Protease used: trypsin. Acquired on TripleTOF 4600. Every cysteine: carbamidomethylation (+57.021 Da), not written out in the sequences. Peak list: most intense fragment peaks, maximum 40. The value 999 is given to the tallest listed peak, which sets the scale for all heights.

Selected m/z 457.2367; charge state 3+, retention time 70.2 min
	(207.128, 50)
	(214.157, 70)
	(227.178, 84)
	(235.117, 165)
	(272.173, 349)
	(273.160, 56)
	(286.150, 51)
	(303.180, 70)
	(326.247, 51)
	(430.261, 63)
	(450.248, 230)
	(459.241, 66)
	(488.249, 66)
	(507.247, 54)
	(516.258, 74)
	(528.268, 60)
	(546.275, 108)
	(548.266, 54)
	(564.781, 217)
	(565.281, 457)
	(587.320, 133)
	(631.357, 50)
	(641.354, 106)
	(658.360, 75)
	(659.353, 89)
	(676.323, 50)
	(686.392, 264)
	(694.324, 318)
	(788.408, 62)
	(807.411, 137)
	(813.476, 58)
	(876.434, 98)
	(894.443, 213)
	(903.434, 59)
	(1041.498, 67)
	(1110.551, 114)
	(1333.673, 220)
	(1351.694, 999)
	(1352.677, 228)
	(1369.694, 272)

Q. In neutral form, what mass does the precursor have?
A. 1368.688 Da, the result of (m/z minus 1.00728) times 3.

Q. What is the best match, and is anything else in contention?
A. QLPHSLEDFQR, high

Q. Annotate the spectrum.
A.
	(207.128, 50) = ?
	(214.157, 70) = a2
	(227.178, 84) = ?
	(235.117, 165) = ?
	(272.173, 349) = ?
	(273.160, 56) = ?
	(286.150, 51) = y2-NH3
	(303.180, 70) = y2
	(326.247, 51) = ?
	(430.261, 63) = ?
	(450.248, 230) = y3
	(459.241, 66) = b4-NH3
	(488.249, 66) = ?
	(507.247, 54) = y8-H2O 2+
	(516.258, 74) = y8 2+
	(528.268, 60) = ?
	(546.275, 108) = b5-NH3
	(548.266, 54) = ?
	(564.781, 217) = y9 2+
	(565.281, 457) = y4
	(587.320, 133) = ?
	(631.357, 50) = ?
	(641.354, 106) = ?
	(658.360, 75) = ?
	(659.353, 89) = b6-NH3
	(676.323, 50) = y5-H2O
	(686.392, 264) = ?
	(694.324, 318) = y5
	(788.408, 62) = b7-NH3
	(807.411, 137) = y6
	(813.476, 58) = ?
	(876.434, 98) = y7-H2O
	(894.443, 213) = y7
	(903.434, 59) = b8-NH3
	(1041.498, 67) = ?
	(1110.551, 114) = y9-H2O
	(1333.673, 220) = ?
	(1351.694, 999) = ?
	(1352.677, 228) = ?
	(1369.694, 272) = precursor
Likely interfering peptide: LLVVTDPR (2+, m/z 456.78): b2 227.178, y2 272.173, b3 326.247, y4 488.249, y5 587.320, y6 686.392